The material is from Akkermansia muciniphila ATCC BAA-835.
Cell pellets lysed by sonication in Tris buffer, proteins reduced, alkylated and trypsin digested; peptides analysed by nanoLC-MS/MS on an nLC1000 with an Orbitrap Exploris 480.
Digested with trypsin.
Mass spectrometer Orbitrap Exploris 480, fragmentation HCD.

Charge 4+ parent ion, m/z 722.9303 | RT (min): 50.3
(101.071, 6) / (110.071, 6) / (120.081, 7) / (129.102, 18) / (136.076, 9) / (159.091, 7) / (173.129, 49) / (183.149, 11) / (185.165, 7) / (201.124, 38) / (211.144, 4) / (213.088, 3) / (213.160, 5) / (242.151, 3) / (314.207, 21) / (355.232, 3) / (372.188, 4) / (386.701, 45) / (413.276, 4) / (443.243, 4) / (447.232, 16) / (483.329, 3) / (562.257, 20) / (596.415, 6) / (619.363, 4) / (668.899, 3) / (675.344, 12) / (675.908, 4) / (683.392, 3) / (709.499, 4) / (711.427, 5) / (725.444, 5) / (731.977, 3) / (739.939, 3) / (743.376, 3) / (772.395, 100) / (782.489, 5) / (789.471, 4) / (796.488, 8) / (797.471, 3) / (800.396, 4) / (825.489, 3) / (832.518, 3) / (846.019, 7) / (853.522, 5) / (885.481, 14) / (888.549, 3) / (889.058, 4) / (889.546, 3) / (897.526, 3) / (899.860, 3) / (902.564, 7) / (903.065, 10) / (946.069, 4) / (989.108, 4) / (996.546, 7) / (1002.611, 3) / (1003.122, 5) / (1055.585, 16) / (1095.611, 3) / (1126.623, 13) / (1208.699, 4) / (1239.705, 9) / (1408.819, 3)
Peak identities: y4+ 447.23; y5+ +D 562.26; y6+ +I 675.34; y7+ +P 772.40; y7++ 386.70; y8+ +I 885.48; y8++ 443.24; y10+ +GI 1055.59; y11+ +A 1126.62; y12+ +L 1239.71; b2+ +TV 201.12; b3+ +L 314.21; b4+ +V 413.28; b15+ 1408.82; b20++ 946.07; b21++ +I 1002.61; y19-H2O++ 1003.12; a2+ 173.13; int(IP-CO) 183.15; int(VL-CO) 185.17; int(IP) 211.14; int(VL) 213.16; int(LAG) 242.15; int(ILAG) 355.23; immonium Q 101.07
Best match: TVLVGPNGAGKSTLLKILAGIIPIDSGQR [90%]
Mods: none
Mass error: +2.1 ppm